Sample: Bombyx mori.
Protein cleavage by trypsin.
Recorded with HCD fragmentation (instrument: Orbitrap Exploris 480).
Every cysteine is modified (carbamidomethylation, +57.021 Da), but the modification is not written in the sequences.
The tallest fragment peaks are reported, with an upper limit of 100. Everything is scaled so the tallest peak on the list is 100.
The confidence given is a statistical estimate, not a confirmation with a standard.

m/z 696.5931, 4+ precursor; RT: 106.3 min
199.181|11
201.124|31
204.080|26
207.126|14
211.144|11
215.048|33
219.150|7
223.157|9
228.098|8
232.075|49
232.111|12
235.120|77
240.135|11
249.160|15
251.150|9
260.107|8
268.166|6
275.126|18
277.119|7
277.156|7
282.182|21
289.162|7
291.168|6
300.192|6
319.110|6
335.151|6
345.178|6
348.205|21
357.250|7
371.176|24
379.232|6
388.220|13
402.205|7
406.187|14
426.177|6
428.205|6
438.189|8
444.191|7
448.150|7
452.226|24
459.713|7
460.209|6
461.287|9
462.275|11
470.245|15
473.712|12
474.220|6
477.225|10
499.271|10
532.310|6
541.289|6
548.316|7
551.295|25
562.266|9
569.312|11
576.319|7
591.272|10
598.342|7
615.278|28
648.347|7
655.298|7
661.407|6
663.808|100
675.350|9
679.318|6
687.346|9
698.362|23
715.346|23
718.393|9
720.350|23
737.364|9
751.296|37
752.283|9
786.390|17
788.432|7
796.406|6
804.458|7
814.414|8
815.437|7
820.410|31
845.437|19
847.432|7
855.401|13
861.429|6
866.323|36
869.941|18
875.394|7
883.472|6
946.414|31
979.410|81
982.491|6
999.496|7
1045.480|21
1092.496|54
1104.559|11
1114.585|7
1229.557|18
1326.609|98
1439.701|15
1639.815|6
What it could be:
1. ACSEKPLCVVSILPHILDCNAACR - 99%
Modifications: only the fixed ones; Molecular formula: C116H195N35O36S4; Monoisotopic mass: 2782.3387 Da; Matched intensity: 68%; Cleavages seen: 19 of 23; Precursor neutral mass: 2782.343 Da
Marked peaks: 201.124 [int(SI)], 204.080 [a2], 207.126 [int(PH-CO)], 211.144 [int(PL)], 223.157 [int(HI-CO)], 232.075 [b2], 232.111 [int(CV-CO)], 235.120 [int(PH)], 251.150 [int(HI)], 260.107 [int(CV)], 282.182 [int(VSI-H2O)], 300.192 [int(VSI)], 319.110 [b3], 335.151 [y2], 345.178 [int(SEK)], 348.205 [int(LPH)], 371.176 [int(PLC)], 406.187 [y3], 448.150 [b4], 461.287 [int(ILPH)], 470.245 [int(PLCV)], 473.712 [b8^2], 477.225 [y4], 499.271 [int(KPLC)], 569.312 [int(PLCVV)], 576.319 [int(PHILD)], 591.272 [y5], 615.278 [y10^2], 655.298 [b6-H2O], 663.808 [y11^2], 720.350 [y12^2], 751.296 [y6], 786.390 [b7], 820.410 [y14^2], 861.429 [y15-NH3^2], 866.323 [y7], 869.941 [y15^2], 946.414 [b8], 979.410 [y8], 999.496 [y17^2], 1045.480 [b9], 1092.496 [y9], 1104.559 [y19^2], 1229.557 [y10], 1326.609 [y11], 1439.701 [y12], 1639.815 [y14]